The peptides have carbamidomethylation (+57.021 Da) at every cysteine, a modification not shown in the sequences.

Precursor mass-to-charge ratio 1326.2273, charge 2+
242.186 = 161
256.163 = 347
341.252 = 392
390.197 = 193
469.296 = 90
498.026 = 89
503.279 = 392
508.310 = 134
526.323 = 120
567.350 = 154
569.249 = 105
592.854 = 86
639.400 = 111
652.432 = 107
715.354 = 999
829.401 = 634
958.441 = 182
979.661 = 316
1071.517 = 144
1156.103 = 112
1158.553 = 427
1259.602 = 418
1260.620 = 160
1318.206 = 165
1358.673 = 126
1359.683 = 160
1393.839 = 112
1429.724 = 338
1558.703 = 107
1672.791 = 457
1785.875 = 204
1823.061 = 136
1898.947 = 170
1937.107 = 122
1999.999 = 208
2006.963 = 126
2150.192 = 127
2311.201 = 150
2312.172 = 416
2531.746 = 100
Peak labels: y3 390.197; y4 503.279; y6 715.354; y7 829.401; y8 958.441; y9 1071.517; y10 1158.553; y11 1259.602; y12 1358.673; y13 1429.724; y15 1672.791; y16 1785.875; y17 1898.947; y18 1999.999; y21 2311.201; y21^2 1156.103; b2 242.186; b3 341.252; b6 652.432; b9 979.661; b17 1823.061; b18 1937.107; PTITL internal 526.323; PDLNE internal 569.249; PTITLI internal 639.400; y12 iso1 1359.683
Suggested sequence: IKVPTITLINEAVTSLENPDLNEK, 0.99
Chemical formula: C117H199N29O40
Share of listed intensity explained: 76%
Cleavages seen: 16 of 23
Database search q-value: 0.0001
Neutral mass: 2650.440 Da
Order not shown by the fragments: I1-K2, P4-I6, N10-E11, P19-D20, N22-K24

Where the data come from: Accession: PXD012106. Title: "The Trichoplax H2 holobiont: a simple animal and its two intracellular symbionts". The biological source of the sample is Trichoplax sp. H2. Sample details: material: whole animals. Digestion enzyme: trypsin. Fragmentation by HCD; spectra measured on Q Exactive.